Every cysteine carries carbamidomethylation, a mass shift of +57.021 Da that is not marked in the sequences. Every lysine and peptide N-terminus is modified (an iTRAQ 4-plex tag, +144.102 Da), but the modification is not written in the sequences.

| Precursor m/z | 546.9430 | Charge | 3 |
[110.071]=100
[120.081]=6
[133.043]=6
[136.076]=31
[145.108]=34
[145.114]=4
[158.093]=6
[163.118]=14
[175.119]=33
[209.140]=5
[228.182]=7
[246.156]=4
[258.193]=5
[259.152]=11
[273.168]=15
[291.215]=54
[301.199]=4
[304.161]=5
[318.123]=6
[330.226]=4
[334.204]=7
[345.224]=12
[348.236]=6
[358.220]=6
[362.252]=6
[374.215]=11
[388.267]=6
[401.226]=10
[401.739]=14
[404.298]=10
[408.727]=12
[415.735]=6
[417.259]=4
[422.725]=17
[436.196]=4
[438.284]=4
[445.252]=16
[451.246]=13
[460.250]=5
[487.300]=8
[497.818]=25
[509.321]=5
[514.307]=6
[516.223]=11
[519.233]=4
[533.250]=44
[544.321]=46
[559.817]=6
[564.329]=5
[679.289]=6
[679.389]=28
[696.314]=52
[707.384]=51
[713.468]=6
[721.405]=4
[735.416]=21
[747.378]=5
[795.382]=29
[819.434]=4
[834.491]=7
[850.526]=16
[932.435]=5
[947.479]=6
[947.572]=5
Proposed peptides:
#1 QTLGYHVYPTCR (99%)
Mods: only the fixed ones
Calculated monoisotopic mass: 1637.8106 Da
Bonds covered: 10 of 11
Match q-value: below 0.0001
Taxon: Mus musculus
Annotation:
[110.071]=100 <H immonium>
[120.081]=6 <none>
[133.043]=6 <C(cam) immonium>
[136.076]=31 <Y immonium>
[145.108]=34 <intact tag>
[145.114]=4 <none>
[158.093]=6 <y1-NH3>
[163.118]=14 <none>
[175.119]=33 <y1>
[209.140]=5 <none>
[228.182]=7 <none>
[246.156]=4 <none>
[258.193]=5 <none>
[259.152]=11 <none>
[273.168]=15 <b1>
[291.215]=54 <none>
[301.199]=4 <none>
[304.161]=5 <none>
[318.123]=6 <y2-NH3>
[330.226]=4 <none>
[334.204]=7 <none>
[345.224]=12 <none>
[348.236]=6 <none>
[358.220]=6 <none>
[362.252]=6 <none>
[374.215]=11 <b2>
[388.267]=6 <none>
[401.226]=10 <none>
[401.739]=14 <none>
[404.298]=10 <none>
[408.727]=12 <none>
[415.735]=6 <none>
[417.259]=4 <none>
[422.725]=17 <b6++>
[436.196]=4 <y3>
[438.284]=4 <none>
[445.252]=16 <none>
[451.246]=13 <none>
[460.250]=5 <none>
[487.300]=8 <b3>
[497.818]=25 <none>
[509.321]=5 <none>
[514.307]=6 <none>
[516.223]=11 <y4-NH3>
[519.233]=4 <none>
[533.250]=44 <y4>
[544.321]=46 <b4>
[559.817]=6 <none>
[564.329]=5 <none>
[679.289]=6 <y5-NH3>
[679.389]=28 <a5>
[696.314]=52 <y5>
[707.384]=51 <b5>
[713.468]=6 <none>
[721.405]=4 <none>
[735.416]=21 <none>
[747.378]=5 <none>
[795.382]=29 <y6>
[819.434]=4 <none>
[834.491]=7 <none>
[850.526]=16 <none>
[932.435]=5 <y7>
[947.479]=6 <none>
[947.572]=5 <none>

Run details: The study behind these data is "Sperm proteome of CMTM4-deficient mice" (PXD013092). Source organism: Mus musculus. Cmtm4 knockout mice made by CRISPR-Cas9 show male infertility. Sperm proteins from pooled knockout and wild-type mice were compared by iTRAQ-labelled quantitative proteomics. Recorded for this sample: material: sperm; itraq mix: Cmtm4 knockout and wild type. The digesting enzyme was trypsin. Acquisition instrument: Q Exactive.